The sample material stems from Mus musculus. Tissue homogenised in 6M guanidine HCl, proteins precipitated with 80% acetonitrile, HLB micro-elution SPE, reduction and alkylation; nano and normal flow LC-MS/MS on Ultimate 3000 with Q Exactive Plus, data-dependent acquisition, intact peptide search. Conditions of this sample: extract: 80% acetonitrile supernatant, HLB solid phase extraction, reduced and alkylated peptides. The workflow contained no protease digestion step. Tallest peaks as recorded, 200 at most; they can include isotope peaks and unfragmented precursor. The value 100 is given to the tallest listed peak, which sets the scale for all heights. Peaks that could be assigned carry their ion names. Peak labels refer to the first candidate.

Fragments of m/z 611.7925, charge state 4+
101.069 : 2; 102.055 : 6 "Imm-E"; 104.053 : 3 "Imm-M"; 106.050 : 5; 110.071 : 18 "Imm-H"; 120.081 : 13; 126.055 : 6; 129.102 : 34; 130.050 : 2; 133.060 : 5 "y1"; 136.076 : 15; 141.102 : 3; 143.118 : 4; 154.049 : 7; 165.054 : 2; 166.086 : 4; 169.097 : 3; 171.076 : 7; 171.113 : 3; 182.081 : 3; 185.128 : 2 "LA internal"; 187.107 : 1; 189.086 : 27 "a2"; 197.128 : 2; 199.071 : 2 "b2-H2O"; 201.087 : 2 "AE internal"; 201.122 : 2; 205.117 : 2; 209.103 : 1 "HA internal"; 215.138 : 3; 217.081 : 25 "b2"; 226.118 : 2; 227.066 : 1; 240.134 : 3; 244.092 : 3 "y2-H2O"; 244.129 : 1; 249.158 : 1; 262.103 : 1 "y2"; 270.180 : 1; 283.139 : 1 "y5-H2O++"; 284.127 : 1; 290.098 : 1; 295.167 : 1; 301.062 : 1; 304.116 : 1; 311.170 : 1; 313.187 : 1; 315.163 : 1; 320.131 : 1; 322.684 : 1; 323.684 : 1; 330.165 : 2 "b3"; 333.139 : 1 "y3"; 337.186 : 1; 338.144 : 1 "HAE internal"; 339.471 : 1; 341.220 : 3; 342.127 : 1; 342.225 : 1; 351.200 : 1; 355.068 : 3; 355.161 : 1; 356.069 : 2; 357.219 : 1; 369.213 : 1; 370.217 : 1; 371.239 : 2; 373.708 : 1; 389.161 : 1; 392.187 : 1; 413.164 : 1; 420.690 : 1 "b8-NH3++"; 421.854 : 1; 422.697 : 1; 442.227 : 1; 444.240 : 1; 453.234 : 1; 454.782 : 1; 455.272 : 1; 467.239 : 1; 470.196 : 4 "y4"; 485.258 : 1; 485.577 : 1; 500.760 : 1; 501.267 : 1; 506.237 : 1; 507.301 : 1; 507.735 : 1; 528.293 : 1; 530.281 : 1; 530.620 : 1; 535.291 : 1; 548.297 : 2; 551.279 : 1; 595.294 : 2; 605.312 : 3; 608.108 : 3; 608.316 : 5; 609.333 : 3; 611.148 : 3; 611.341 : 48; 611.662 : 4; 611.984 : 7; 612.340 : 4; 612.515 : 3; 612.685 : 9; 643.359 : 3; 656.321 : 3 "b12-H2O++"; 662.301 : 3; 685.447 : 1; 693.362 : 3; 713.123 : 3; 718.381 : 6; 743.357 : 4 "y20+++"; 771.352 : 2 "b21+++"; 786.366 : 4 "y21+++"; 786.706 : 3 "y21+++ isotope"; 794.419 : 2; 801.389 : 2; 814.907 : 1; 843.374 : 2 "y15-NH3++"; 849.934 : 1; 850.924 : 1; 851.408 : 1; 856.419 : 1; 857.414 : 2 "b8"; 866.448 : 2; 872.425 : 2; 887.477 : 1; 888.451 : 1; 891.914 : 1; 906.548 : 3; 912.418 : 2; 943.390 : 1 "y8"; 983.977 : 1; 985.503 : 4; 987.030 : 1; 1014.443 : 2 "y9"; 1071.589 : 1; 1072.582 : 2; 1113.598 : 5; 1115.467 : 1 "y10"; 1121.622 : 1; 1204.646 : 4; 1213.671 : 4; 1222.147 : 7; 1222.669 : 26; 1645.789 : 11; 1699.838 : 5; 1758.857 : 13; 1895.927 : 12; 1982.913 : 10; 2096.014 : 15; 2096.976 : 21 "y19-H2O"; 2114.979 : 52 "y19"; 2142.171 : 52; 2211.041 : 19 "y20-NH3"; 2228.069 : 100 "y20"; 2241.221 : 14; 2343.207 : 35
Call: SELANARDESKKTANDMIHAEN
Estimated probability: 0.90
Other candidates: -
Modified residues: none; Molecular formula: C98H162N32O39S; Mass error: +0.5 ppm; Share of listed intensity explained: 38%; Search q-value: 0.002; Protein: Moesin (Msn, P26041); Protein positions: 527-548; Taxon: Mus musculus; Neutral mass: 2443.141 Da